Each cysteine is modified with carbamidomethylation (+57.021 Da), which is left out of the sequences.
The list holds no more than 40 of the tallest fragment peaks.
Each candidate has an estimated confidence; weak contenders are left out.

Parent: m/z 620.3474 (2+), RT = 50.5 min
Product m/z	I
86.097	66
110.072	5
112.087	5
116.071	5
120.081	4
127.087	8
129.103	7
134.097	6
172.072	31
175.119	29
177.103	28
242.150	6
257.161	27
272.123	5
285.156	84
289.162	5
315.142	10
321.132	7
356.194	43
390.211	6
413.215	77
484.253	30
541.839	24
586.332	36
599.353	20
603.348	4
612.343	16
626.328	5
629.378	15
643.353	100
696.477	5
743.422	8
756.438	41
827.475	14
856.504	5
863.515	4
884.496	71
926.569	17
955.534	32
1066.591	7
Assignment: (+43.01)-GALAGALGPVTGGR (very likely, 90%)
Chemical formula: C52H90N18O17
Calculated monoisotopic mass: 1238.6731 Da
Mass error: +5.7 ppm
Explained intensity: 77%
Bond coverage: 10 of 13
Protein: Uncharacterized oxidoreductase YrpG (yrpG, A0A0S4KXN7)
Position in protein: 216-229
Taxon: Candidatus Nitrospira
Precursor neutral mass: 1238.680 Da
Order not fixed by the main ion series: G1-A2, P9-V10
Peak assignments: 86.097 Imm-L/I, 112.087 Imm-R-NH3, 172.072 b2+, 175.119 y1+, 242.150 internal LAG, 257.161 a3+, 285.156 b3+, 289.162 y3+, 356.194 b4+, 390.211 y4+, 413.215 b5+, 484.253 b6+, 586.332 y6+, 626.328 y7-NH3+, 643.353 y7+, 756.438 y8+, 827.475 y9+, 884.496 y10+, 955.534 y11+

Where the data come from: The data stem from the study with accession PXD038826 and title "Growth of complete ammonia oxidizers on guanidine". Material from Candidatus Nitrospira inopinata was analysed. Digestion was done with trypsin. The peptide ions were fragmented by HCD; the mass spectrometer was Q Exactive HF.